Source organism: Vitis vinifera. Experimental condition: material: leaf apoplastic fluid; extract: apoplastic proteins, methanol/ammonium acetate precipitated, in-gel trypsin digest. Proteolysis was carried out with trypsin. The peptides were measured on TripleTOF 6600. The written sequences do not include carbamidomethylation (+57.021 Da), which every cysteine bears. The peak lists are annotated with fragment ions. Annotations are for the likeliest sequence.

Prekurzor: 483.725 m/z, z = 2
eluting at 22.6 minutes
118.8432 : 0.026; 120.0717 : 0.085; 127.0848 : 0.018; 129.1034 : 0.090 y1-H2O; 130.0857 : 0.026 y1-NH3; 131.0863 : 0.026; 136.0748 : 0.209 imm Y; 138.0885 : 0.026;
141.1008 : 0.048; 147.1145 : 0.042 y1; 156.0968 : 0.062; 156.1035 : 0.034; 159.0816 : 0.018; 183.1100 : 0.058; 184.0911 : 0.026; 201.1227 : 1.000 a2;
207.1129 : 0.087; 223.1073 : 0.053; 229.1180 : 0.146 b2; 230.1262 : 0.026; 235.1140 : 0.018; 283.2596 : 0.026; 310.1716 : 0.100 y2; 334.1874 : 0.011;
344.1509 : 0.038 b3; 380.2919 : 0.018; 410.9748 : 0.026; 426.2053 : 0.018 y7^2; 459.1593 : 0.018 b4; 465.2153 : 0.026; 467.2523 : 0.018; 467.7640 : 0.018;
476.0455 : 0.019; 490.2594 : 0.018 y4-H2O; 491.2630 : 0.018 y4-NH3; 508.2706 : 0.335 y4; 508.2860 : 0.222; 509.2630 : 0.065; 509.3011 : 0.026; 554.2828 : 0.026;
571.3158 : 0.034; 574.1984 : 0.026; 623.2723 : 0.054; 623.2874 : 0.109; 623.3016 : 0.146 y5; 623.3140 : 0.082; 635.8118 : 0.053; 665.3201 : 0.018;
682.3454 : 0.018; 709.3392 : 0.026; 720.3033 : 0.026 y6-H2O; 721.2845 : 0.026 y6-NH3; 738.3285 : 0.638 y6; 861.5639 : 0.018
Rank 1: DLDDPTYK (confidence 0.99)
Mods: none; Elemental formula: C42H63N9O17; Bonds covered: 6 of 7; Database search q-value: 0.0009; Stretches of unproven order: P5-T6